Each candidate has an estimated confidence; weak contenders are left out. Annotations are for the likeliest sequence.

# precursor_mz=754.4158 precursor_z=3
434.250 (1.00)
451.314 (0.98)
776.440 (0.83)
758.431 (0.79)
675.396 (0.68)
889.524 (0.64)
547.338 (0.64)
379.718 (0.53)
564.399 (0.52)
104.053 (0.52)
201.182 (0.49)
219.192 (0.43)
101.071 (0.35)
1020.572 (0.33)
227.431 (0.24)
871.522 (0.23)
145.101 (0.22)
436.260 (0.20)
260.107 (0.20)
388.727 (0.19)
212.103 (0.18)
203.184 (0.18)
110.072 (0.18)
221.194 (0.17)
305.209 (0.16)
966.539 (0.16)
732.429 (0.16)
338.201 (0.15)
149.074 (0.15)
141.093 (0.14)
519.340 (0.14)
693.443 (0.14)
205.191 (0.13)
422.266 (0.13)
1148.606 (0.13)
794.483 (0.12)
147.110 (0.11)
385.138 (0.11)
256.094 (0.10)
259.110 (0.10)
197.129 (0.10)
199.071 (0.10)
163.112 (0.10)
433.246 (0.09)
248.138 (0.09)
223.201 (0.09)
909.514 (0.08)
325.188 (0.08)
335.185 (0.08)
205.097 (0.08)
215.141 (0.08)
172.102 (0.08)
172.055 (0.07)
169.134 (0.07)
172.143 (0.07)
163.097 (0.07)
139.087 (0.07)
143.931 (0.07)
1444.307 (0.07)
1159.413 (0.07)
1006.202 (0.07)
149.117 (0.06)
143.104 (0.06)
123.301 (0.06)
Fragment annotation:
451.314	y1 +K(itraq8)
564.399	y2 +I
693.443	y3 +E
794.483	y4 +T
909.514	y5 +D
966.539	y6 +G
434.250	b1 +(itraq8)-E
547.338	b2 +I
675.396	b3 +Q
776.440	b4 +T
889.524	b5 +L
1020.572	b6 +M
1148.606	b7 +Q
758.431	b4-H2O
871.522	b5-H2O
519.340	a2
205.097	int FG
101.071	immonium Q
104.053	immonium M
305.209	cleaved tag
Candidate: (itraq8)-EIQTLMQFGDTEIK(itraq8)
Reliability: confident
Modifications: an iTRAQ 8-plex tag on the N-terminus and an iTRAQ 8-plex tag on K14
Formula: C86[13C]14H165N23[15N]2O31S
Calculated mass: 2260.2234 Da
Precursor error: +0.9 ppm
Explained intensity: 58%
Observed mass: 2260.226 Da
Residues the ladder does not order: none

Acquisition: Species sampled: Capra hircus. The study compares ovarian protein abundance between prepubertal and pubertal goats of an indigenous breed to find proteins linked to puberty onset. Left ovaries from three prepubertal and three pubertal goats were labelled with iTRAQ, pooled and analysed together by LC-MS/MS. Proteolysis was carried out with trypsin. Mass spectrometer: Q Exactive HF.